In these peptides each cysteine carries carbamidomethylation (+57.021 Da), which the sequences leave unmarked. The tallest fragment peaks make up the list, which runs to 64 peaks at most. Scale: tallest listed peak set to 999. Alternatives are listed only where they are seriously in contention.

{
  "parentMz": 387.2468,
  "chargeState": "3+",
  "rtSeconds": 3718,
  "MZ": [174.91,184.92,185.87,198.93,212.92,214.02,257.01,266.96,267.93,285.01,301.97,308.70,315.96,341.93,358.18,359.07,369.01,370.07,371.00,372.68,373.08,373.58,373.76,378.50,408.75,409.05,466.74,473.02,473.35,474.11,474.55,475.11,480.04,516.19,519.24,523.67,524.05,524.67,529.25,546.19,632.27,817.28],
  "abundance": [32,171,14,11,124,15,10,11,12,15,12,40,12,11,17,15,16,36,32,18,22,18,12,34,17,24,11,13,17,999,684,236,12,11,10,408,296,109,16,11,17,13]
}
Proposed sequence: IVMAIIKPFK
Estimated confidence: 0.99
Other possibilities: none
Formula: C57H98N12O11S | Precursor mass error: -1.1 ppm | Share of listed intensity explained: 48% | Cleavages seen: 3 of 9 | Precursor neutral mass: 1158.719 Da
Assignments:
* 184.92 = a2
* 212.92 = b2
* 409.05 = y7²⁺
* 474.11 = y8²⁺
* 523.67 = y9²⁺

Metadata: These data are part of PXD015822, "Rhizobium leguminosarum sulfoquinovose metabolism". The sample comes from Rhizobium cf. leguminosarum. Sample conditions: material: whole cell lysate; treatment: sulfoquinovose. Proteins were cut into peptides with trypsin. Fragmentation was carried out by CID, with LTQ Orbitrap Elite as the instrument. The fragment scans are low resolution (about ±0.5 m/z).